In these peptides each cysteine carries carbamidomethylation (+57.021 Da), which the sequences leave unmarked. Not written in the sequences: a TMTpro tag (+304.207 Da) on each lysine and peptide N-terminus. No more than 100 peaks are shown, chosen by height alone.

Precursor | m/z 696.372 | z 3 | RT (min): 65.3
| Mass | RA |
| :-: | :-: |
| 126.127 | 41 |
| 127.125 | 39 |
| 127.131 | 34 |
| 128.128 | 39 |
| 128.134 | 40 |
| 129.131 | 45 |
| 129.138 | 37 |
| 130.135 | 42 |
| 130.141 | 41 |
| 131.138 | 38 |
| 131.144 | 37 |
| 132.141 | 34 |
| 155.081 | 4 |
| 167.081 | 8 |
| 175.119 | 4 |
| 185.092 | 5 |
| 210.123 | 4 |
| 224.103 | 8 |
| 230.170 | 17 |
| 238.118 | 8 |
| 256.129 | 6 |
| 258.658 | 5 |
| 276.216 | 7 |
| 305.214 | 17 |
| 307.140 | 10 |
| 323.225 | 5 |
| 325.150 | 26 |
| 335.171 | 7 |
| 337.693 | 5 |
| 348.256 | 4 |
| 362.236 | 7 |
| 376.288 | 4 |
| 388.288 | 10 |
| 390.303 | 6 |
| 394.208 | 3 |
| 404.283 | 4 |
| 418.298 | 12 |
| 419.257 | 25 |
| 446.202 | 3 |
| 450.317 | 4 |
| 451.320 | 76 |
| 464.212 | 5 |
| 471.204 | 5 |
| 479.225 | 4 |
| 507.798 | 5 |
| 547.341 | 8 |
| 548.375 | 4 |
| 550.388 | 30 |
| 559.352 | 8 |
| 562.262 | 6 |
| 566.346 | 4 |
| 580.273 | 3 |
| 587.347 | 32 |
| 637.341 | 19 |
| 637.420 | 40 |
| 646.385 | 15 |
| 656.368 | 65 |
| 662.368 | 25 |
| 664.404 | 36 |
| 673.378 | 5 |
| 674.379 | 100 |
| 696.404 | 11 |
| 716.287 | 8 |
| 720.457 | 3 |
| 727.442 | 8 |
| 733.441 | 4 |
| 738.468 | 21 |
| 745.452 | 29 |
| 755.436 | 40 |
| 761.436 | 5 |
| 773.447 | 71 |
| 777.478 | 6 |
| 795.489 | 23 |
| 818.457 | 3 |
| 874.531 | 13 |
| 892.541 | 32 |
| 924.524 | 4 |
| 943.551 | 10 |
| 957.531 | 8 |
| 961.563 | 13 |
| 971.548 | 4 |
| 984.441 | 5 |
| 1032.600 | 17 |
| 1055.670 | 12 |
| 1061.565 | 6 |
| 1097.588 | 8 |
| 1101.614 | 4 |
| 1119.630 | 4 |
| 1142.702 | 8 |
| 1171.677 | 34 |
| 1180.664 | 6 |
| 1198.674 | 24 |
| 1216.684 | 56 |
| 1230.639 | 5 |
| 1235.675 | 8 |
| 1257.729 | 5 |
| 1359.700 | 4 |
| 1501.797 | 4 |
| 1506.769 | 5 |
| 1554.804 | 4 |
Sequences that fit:
1. GGPASVPSAS(ph)PGTSVK: 99%
PTMs: phosphorylation on S10
Molecular formula: C75[13C]14H150N19[15N]4O31P
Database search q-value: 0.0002
Source protein: Cytoplasmic dynein 1 light intermediate chain 2 (Dync1li2, Q6PDL0)
Taxon: Mus musculus
Observed mass: 2086.094 Da
Order not shown by the fragments: P3-A4, P7-S8, A9-S10
Fragment matches: {"451.320": "y1", "550.388": "y2", "637.420": "y3", "738.468": "y4", "795.489": "y5", "892.541": "y6", "362.236": "b1", "419.257": "b2", "587.347": "b4", "674.379": "b5", "773.447": "b6", "957.531": "b8", "720.457": "y4-H2O", "777.478": "y5-H2O", "874.531": "y6-H2O", "961.563": "y7-H3PO4", "1032.600": "y8-H3PO4", "1119.630": "y9-H3PO4", "1216.684": "y10-H3PO4", "656.368": "b5-H2O", "755.436": "b6-H2O", "1097.588": "b10-H3PO4", "559.352": "a4", "646.385": "a5", "745.452": "a6", "155.081": "GP internal", "167.081": "PS-H2O internal", "185.092": "PS internal", "238.118": "PAS-H2O internal", "256.129": "PAS internal", "305.214": "whole tag", "126.127": "tag reporter", "127.125": "tag reporter", "127.131": "tag reporter", "128.128": "tag reporter", "128.134": "tag reporter", "129.131": "tag reporter", "129.138": "tag reporter", "130.135": "tag reporter", "130.141": "tag reporter", "131.138": "tag reporter", "131.144": "tag reporter", "132.141": "tag reporter"}

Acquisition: The sample was obtained from Mus musculus. Conditions of this sample: material: chondrocytes; extract: phosphopeptide enriched (Fe-NTA); fraction: 11. The protease here was trypsin. Source instrument: Orbitrap Fusion Lumos.